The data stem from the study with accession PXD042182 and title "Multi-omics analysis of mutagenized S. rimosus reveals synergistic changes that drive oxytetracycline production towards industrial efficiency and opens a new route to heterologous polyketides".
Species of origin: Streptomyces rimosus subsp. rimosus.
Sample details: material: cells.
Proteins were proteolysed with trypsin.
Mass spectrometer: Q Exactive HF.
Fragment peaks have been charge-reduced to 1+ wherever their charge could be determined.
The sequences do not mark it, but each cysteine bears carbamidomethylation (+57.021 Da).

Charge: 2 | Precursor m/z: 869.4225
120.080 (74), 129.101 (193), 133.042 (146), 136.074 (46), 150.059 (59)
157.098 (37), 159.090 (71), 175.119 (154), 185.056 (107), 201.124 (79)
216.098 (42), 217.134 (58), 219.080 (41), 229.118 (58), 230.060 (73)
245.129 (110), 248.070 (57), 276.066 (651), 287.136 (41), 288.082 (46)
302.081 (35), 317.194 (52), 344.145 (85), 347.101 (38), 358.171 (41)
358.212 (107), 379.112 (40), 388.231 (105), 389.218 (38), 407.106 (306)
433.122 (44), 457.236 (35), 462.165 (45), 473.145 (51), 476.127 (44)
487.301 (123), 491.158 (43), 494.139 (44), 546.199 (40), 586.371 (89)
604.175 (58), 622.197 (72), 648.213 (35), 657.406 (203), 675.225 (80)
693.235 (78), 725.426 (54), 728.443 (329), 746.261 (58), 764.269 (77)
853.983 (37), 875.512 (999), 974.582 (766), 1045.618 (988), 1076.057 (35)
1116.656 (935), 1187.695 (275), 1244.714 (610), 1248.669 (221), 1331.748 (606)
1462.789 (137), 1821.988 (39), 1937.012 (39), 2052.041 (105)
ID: CDMSGAAAVFAAVVAAAR
Confidence: 0.99
Precursor error: -1.9 ppm | Backbone bonds with an ion: 15 of 17 | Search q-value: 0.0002 | Neutral mass: 1736.830 Da | Order not fixed by the main ion series: C1-D2
Fragment annotation:
120.080 (74) "immonium F", 129.101 (193) "n/a", 133.042 (146) "a(1)", 136.074 (46) "n/a", 150.059 (59) "n/a"
157.098 (37) "n/a", 159.090 (71) "n/a", 175.119 (154) "y(1)", 185.056 (107) "n/a", 201.124 (79) "n/a"
216.098 (42) "int. SGA", 217.134 (58) "n/a", 219.080 (41) "int. MS", 229.118 (58) "n/a", 230.060 (73) "n/a"
245.129 (110) "n/a", 248.070 (57) "a(2)", 276.066 (651) "b(2)", 287.136 (41) "int. SGAA", 288.082 (46) "n/a"
302.081 (35) "n/a", 317.194 (52) "y(3)", 344.145 (85) "n/a", 347.101 (38) "n/a", 358.171 (41) "n/a"
358.212 (107) "n/a", 379.112 (40) "a(3)", 388.231 (105) "y(4)", 389.218 (38) "int. AAVF", 407.106 (306) "b(3)"
433.122 (44) "n/a", 457.236 (35) "n/a", 462.165 (45) "n/a", 473.145 (51) "n/a", 476.127 (44) "b(4)-H2O"
487.301 (123) "y(5)", 491.158 (43) "n/a", 494.139 (44) "b(4)", 546.199 (40) "n/a", 586.371 (89) "y(6)"
604.175 (58) "n/a", 622.197 (72) "b(6)", 648.213 (35) "n/a", 657.406 (203) "y(7)", 675.225 (80) "b(7)-H2O"
693.235 (78) "b(7)", 725.426 (54) "n/a", 728.443 (329) "y(8)", 746.261 (58) "b(8)-H2O", 764.269 (77) "b(8)"
853.983 (37) "n/a", 875.512 (999) "y(9)", 974.582 (766) "y(10)", 1045.618 (988) "y(11)", 1076.057 (35) "n/a"
1116.656 (935) "y(12)", 1187.695 (275) "y(13)", 1244.714 (610) "y(14)", 1248.669 (221) "n/a", 1331.748 (606) "y(15)"
1462.789 (137) "y(16)", 1821.988 (39) "n/a", 1937.012 (39) "n/a", 2052.041 (105) "n/a"